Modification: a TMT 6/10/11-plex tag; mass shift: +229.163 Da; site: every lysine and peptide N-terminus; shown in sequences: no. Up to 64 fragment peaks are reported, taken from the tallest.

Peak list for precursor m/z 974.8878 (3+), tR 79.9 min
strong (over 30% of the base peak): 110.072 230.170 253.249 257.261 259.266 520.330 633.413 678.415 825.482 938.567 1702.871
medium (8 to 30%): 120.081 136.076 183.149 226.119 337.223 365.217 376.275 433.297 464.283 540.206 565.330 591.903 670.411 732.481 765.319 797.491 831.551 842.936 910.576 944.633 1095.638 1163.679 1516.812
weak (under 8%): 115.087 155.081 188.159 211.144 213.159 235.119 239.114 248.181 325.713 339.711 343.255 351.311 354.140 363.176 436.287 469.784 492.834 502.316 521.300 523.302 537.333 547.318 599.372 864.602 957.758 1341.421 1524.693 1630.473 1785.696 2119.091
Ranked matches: {"PHTIFLPQHTDADYILVVLSGK": "near certain, 99%"}
Modified residues: only the fixed ones; Calculated monoisotopic mass: 2921.6421 Da; Error: -0.2 ppm; Explained intensity: 68%; Bond coverage: 15 of 21; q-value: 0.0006; Order taken from the database: P1-H2, P7-Q8, H9-D11, A12-D13, Y14-I15
Marked peaks:
110.072  immonium H
120.081  immonium F
136.076  immonium Y
183.149  int. LP-CO
211.144  int. LP
213.159  int. LV
226.119  int. PQ
230.170  tag ion
239.114  int. HT
339.711  b4++
354.140  int. HTD
363.176  int. PQH
376.275  y1
433.297  y2
436.287  a2
464.283  b2
469.784  b6++
502.316  y3-H2O
520.330  y3
537.333  a3
547.318  b3-H2O
565.330  b3
633.413  y4
678.415  b4
732.481  y5
797.491  a5
825.482  b5
831.551  y6
842.936  b13-H2O++
910.576  a6
938.567  b6
944.633  y7
1163.679  b8
1516.812  b11
1702.871  b13

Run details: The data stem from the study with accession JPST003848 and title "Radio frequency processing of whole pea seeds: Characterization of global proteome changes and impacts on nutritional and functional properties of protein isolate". Organism of origin: Lathyrus oleraceus subsp. oleraceus. Sample details: material: seed protein isolate. The protease here was trypsin. The experiment used Q Exactive as its mass spectrometer.